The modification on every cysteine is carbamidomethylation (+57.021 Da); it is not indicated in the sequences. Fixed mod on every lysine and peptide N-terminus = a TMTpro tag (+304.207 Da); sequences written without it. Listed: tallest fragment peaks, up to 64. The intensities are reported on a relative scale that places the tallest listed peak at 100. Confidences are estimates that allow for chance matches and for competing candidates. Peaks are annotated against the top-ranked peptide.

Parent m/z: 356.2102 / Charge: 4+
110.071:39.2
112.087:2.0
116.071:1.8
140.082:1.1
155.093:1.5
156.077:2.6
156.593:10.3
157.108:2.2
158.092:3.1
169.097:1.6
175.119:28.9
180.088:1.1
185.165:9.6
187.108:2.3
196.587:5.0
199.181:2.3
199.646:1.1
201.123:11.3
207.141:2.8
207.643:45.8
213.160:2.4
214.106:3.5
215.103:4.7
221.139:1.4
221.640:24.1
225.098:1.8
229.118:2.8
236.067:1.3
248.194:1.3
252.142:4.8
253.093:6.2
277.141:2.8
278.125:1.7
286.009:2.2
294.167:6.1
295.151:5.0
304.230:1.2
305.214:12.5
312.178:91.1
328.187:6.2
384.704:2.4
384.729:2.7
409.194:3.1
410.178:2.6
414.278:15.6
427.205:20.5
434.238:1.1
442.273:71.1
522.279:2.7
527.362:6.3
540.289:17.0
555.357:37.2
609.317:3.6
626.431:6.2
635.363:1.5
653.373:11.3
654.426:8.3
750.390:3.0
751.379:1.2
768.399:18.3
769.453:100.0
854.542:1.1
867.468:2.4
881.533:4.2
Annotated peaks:
m/z 110.071: immonium H
m/z 112.087: immonium R-NH3
m/z 156.593: y2++
m/z 157.108: y1-H2O
m/z 158.092: y1-NH3
m/z 175.119: y1
m/z 185.165: int. LV-CO
m/z 187.108: int. VD-CO
m/z 201.123: int. DL-CO
m/z 213.160: int. LV
m/z 214.106: y3++
m/z 215.103: int. VD
m/z 221.640: b1++
m/z 225.098: int. DH-CO
m/z 229.118: int. DL
m/z 253.093: int. DH
m/z 294.167: y2-H2O
m/z 295.151: y2-NH3
m/z 305.214: intact tag
m/z 312.178: y2
m/z 328.187: int. LVD
m/z 384.704: y6++
m/z 409.194: y3-H2O
m/z 410.178: y3-NH3
m/z 414.278: a1
m/z 427.205: y3
m/z 434.238: y7++
m/z 442.273: b1
m/z 522.279: y4-H2O
m/z 527.362: a2
m/z 540.289: y4
m/z 555.357: b2
m/z 626.431: a3
m/z 635.363: y5-H2O
m/z 653.373: y5
m/z 654.426: b3
m/z 750.390: y6-H2O
m/z 751.379: y6-NH3
m/z 768.399: y6
m/z 769.453: b4
m/z 867.468: y7
Rank 1: HLVDLLDHR [high]
PTMs: only the fixed ones
Formula: C57[13C]7H105N17[15N]2O17
Explained intensity: 86%
Bonds covered: 8 of 8
Precursor neutral mass: 1420.812 Da
Residues whose order the peaks leave open: none

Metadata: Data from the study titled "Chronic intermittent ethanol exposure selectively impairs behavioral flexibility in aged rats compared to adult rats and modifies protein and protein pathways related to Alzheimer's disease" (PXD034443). Derived from Rattus norvegicus. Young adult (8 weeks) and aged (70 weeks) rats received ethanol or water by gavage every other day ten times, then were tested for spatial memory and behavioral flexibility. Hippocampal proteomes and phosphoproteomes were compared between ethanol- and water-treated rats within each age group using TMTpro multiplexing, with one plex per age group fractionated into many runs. Experimental condition: material: hippocampus; time: aged (70 weeks old at start); tmt mix: ethanol gavage and water gavage rats; fraction: 4. Enzyme: trypsin. The spectra were recorded on Q Exactive HF.